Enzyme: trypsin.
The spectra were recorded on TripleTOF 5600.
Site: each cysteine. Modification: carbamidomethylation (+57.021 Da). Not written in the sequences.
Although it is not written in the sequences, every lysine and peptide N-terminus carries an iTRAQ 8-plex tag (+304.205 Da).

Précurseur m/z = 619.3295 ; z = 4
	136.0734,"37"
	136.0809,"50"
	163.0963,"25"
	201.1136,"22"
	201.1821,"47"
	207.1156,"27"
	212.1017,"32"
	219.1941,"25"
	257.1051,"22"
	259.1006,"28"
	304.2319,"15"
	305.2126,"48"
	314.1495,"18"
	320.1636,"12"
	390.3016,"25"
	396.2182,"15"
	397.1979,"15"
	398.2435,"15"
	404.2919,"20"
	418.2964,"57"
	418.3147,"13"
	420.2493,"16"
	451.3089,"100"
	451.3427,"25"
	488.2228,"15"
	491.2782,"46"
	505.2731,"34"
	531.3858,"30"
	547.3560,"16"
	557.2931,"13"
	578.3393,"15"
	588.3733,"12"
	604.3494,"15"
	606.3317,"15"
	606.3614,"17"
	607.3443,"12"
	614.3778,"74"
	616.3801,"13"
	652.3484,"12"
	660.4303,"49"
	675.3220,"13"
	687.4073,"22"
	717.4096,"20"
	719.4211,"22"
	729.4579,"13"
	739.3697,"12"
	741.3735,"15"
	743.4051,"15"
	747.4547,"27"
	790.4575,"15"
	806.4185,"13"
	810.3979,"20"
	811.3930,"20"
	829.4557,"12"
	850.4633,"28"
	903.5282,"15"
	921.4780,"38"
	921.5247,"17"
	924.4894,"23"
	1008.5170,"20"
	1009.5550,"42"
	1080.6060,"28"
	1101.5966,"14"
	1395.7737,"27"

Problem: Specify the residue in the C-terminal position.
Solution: K = lysine.

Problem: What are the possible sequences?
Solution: ILESFDAPPVPNFEYK
Match confidence: secure, 99%

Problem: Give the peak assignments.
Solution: 136.0734: immonium Y | 305.2126: tag ion | 390.3016: a1 | 418.2964: b1 | 531.3858: b2 | 614.3778: y2 | 652.3484: PPVPNF internal | 660.4303: b3 | 729.4579: b4-H2O | 747.4547: b4 | 1009.5550: b6 | 1080.6060: b7 | 1101.5966: y6

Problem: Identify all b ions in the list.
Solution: b1, b2, b3, b4, b6 and b7.

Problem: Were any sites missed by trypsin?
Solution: Zero missed sites.

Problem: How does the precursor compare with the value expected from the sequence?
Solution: The computed m/z is 619.3411; the error is therefore -18.8 ppm.

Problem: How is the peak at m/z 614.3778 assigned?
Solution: The ion y2 gives the peak at m/z 614.3778; it corresponds to the last 2 residues (YK), charge 1+.